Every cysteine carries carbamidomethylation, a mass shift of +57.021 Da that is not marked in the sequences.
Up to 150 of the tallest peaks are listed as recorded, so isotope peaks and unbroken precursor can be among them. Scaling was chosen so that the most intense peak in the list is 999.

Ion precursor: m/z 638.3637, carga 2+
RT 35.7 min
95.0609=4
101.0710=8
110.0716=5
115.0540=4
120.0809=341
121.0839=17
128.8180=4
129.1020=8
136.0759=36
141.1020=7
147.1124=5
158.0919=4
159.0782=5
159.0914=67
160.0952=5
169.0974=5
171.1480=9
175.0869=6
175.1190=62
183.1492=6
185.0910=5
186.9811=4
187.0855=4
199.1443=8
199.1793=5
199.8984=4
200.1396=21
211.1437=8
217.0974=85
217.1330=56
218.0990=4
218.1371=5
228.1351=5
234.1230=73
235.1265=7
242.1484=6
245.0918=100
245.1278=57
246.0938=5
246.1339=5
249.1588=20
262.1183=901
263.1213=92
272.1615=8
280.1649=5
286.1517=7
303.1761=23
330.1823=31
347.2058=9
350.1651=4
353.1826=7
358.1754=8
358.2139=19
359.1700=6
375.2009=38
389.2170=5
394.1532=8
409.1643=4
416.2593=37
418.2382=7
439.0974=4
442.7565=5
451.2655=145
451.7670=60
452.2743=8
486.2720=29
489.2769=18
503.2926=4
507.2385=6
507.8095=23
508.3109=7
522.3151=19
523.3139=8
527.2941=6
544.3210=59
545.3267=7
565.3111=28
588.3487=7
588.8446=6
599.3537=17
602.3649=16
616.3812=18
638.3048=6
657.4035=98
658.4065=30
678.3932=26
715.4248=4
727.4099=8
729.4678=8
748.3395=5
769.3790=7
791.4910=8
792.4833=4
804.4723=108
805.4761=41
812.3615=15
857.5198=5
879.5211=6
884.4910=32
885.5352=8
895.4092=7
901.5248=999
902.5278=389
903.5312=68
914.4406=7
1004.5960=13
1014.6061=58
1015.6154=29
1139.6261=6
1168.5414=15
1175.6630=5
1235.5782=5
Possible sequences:
  FNIPFLQLQR (prob. 99%)
Calculated monoisotopic mass: 1274.7135 Da
Mass error: -0.5 ppm
Matched intensity: 86%
Backbone bonds with an ion: 8 of 9
Organism: Homo sapiens
Order taken from the database: F1-N2
Peaks accounted for: 901.52 -> y7, 262.12 -> b2, 902.53 -> y7 iso1, 120.08 -> imm F, 451.27 -> y7++, 804.47 -> y6, 245.09 -> b2-NH3, 657.40 -> y5, 263.12 -> b2 iso1, 234.12 -> a2, 903.53 -> y7 iso2, 175.12 -> y1, 451.77 -> y7++ iso1, 544.32 -> y4, 1014.61 -> y8, 245.13 -> int. PF, 217.13 -> int. PF-CO, 805.48 -> y6 iso1, 375.20 -> b3, 416.26 -> y3, 884.49 -> y7-NH3, 658.41 -> y5 iso1, 1015.62 -> y8 iso1, 486.27 -> int. PFLQ, 507.81 -> y8++, 303.18 -> y2, 200.14 -> int. NI-CO, 358.21 -> int. IPF, 599.35 -> int. PFLQL, 121.08 -> imm F iso1, 347.21 -> a3, 211.14 -> int. IP, 101.07 -> imm Q, 727.41 -> int. PFLQLQ, 358.18 -> b3-NH3, 508.31 -> y8++ iso1, 235.13 -> a2 iso1, 286.15 -> y2-NH3, 545.33 -> y4 iso1, 183.15 -> int. IP-CO, 242.15 -> int. LQ, 527.29 -> y4-NH3, 218.14 -> int. PF-CO iso1, 246.13 -> int. PF iso1, 228.14 -> int. NI, 389.22 -> int. FLQ, 442.76 -> y7-NH3++, 246.09 -> b2-NH3 iso1, 158.09 -> y1-NH3

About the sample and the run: Species: Homo sapiens. Spectra were acquired by HCD fragmentation.